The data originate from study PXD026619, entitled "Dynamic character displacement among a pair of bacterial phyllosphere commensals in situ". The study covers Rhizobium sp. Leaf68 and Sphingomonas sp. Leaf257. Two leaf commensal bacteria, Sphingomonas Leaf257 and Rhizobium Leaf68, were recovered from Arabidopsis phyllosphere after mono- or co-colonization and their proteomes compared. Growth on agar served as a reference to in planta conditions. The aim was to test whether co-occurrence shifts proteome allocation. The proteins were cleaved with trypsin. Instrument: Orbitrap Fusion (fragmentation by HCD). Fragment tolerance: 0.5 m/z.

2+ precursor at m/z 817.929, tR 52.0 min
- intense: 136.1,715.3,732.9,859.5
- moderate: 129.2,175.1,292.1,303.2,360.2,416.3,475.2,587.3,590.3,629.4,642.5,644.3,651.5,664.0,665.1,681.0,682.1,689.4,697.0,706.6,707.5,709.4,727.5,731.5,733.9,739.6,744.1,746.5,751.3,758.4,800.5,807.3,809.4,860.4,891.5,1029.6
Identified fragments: imm(Y) 136.1, y1 175.1, y3 360.2, y4 475.2, y12^2 587.3, y5 590.3, y13-H2O^2 642.5, y13^2 651.5, y6 689.4, y14^2 732.9, b8-H2O 758.4, y8 859.5, y8 M+1 860.4, y10 1029.6
Proposed peptide: GLYQGSGIGLVDDKGR [0.99]
Chemical formula: C70H115N21O24
Calculated monoisotopic mass: 1633.8424 Da
Explained intensity: 44%
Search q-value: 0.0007
Measured neutral mass: 1633.843 Da